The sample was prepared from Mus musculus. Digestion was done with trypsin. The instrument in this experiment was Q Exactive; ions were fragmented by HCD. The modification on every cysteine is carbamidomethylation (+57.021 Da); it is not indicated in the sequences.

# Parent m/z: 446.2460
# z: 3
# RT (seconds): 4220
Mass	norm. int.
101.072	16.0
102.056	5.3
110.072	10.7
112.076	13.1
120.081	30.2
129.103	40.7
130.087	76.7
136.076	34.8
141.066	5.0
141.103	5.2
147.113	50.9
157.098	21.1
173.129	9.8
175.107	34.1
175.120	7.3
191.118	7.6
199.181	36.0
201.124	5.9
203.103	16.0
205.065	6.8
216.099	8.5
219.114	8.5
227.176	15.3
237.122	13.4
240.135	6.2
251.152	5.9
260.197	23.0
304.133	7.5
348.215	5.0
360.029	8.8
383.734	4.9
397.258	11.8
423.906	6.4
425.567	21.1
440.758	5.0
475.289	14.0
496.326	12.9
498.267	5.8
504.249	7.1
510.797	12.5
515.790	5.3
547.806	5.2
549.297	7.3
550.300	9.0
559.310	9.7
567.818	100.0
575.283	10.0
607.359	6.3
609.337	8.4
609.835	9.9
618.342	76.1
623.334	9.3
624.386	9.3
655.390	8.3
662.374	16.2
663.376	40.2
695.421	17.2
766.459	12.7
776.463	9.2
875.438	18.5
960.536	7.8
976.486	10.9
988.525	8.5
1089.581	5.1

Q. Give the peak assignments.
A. 147.11 y1, 260.20 y2, 475.29 y4, 510.80 y8++, 567.82 y9++, 618.34 y10++, 203.10 b2, 129.10 y1-H2O, 130.09 y1-NH3, 559.31 y9-NH3++, 609.34 y10-H2O++, 609.84 y10-NH3++, 175.11 a2, 173.13 internal LS-CO, 201.12 internal LS, 216.10 internal TN, 101.07 imm. Q, 102.06 imm. E, 120.08 imm. F

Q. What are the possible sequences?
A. TTNERFLSQIK (0.99)
Another precursor seems to contribute: M(+15.99)GVTYAAQVHLK/3 at m/z 445.24, with 205.07 b2, 304.13 b3, 397.26 y3, 496.33 y4, 624.39 y5, 695.42 y6, 766.46 y7